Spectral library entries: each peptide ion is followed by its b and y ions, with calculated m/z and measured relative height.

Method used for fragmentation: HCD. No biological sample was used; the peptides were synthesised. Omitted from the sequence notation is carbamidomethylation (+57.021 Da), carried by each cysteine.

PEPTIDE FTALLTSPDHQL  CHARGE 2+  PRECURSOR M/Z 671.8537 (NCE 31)
797.379 ... 100 = y7
609.299 ... 78 = y5
910.463 ... 73 = y8
696.331 ... 58 = y6
320.160 ... 47 = b3
1094.584 ... 36 = y10
249.123 ... 35 = b2
433.245 ... 35 = b4
397.219 ... 31 = y3
132.102 ... 28 = y1
1023.547 ... 28 = y9
260.160 ... 14 = y2
598.320 ... 10 = y11++
546.329 ... 9 = b5
512.246 ... 5 = y4
1195.632 ... 5 = y11
647.376 ... 2 = b6

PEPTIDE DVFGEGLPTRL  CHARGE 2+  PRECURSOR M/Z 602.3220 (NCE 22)
486.303 ... 100 = y4
495.274 ... 70 = y9++
842.473 ... 67 = y8
656.409 ... 62 = y6
989.541 ... 42 = y9
718.341 ... 32 = b7
215.103 ... 29 = b2
362.171 ... 20 = b3
548.235 ... 18 = b5
785.452 ... 18 = y7
536.775 ... 16 = b10++
419.193 ... 13 = b4
599.388 ... 11 = y5
605.257 ... 11 = b6
132.102 ... 9 = y1
1072.542 ... 5 = b10

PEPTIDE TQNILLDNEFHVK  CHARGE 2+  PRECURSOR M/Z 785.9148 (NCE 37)
230.114 ... 100 = b2
344.156 ... 56 = b3
383.240 ... 33 = y3
1114.589 ... 30 = y9
1001.505 ... 25 = y8
888.421 ... 18 = y7
530.309 ... 17 = y4
773.394 ... 16 = y6
457.241 ... 15 = b4
1341.716 ... 9 = y11
246.181 ... 8 = y2
1227.673 ... 5 = y10
147.113 ... 4 = y1
659.351 ... 4 = y5
570.325 ... 2 = b5

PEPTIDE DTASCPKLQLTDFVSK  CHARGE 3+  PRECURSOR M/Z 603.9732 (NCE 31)
638.369 ... 100 = y11++
797.419 ... 88 = y14++
761.900 ... 66 = y13++
234.145 ... 60 = y2
217.082 ... 54 = b2
718.384 ... 40 = y12++
696.356 ... 32 = y6
480.282 ... 28 = y4
809.440 ... 26 = y7
1050.583 ... 21 = y9
1275.731 ... 17 = y11
937.499 ... 16 = y8
147.113 ... 15 = y1
333.213 ... 15 = y3
595.309 ... 15 = y5
589.843 ... 11 = y10++
288.119 ... 8 = b3
375.151 ... 7 = b4
1114.556 ... 7 = b10
557.782 ... 4 = b10++
1178.678 ... 4 = y10
873.413 ... 3 = b8
1001.472 ... 3 = b9
348.682 ... 2 = y6++
535.182 ... 1 = b5
847.943 ... 1 = y15++

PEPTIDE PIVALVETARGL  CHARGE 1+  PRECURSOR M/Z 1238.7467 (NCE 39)
381.250 ... 100 = b4
211.144 ... 62 = b2
310.213 ... 58 = b3
494.334 ... 43 = b5
517.309 ... 19 = y5
593.402 ... 12 = b6
416.262 ... 9 = y4
345.224 ... 6 = y3
1050.631 ... 6 = b10
722.445 ... 5 = b7
646.352 ... 4 = y6
1028.610 ... 4 = y10
745.420 ... 3 = y7
823.492 ... 3 = b8
1107.652 ... 3 = b11

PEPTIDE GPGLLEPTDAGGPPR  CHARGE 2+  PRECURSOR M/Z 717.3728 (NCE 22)
867.432 ... 100 = y9
996.474 ... 53 = y10
567.314 ... 48 = b6
1109.559 ... 42 = y11
438.271 ... 31 = b5
325.187 ... 23 = b4
554.305 ... 8 = y6
175.119 ... 5 = y1
212.103 ... 5 = b3
483.267 ... 4 = y5
688.862 ... 4 = y14++
880.441 ... 4 = b9
369.224 ... 3 = y3
1279.664 ... 3 = y13
155.081 ... 2 = b2
426.246 ... 2 = y4
434.220 ... 2 = y9++
611.825 ... 2 = y12++
770.379 ... 2 = y8
951.478 ... 2 = b10
1065.521 ... 2 = b12
498.741 ... 1 = y10++
555.283 ... 1 = y11++
640.336 ... 1 = y13++
669.331 ... 1 = y7

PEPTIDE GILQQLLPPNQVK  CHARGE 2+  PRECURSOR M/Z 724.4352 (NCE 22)
682.388 ... 100 = y6
766.482 ... 38 = b7
795.472 ... 18 = y7
653.398 ... 14 = b6
908.556 ... 9 = y8
1036.615 ... 7 = y9
582.840 ... 5 = y10++
540.314 ... 4 = b5
639.382 ... 4 = y11++
284.197 ... 3 = b3
412.255 ... 3 = b4
147.113 ... 2 = y1
585.336 ... 2 = y5
1164.674 ... 2 = y10
1301.758 ... 2 = b12
246.181 ... 1 = y2
1202.689 ... 1 = b11

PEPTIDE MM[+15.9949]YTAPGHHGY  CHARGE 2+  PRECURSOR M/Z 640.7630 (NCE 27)
667.295 ... 100 = y6
1002.443 ... 96 = y9
279.083 ... 47 = b2
839.379 ... 42 = y8
738.332 ... 34 = y7
442.146 ... 16 = b3
376.162 ... 15 = y3
575.243 ... 14 = y10++
182.081 ... 11 = y1
550.226 ... 7 = b10++
501.725 ... 6 = y9++
543.194 ... 6 = b4
614.231 ... 6 = b5
513.220 ... 4 = y4
570.242 ... 4 = y5
521.715 ... 3 = b9++
334.151 ... 2 = y6++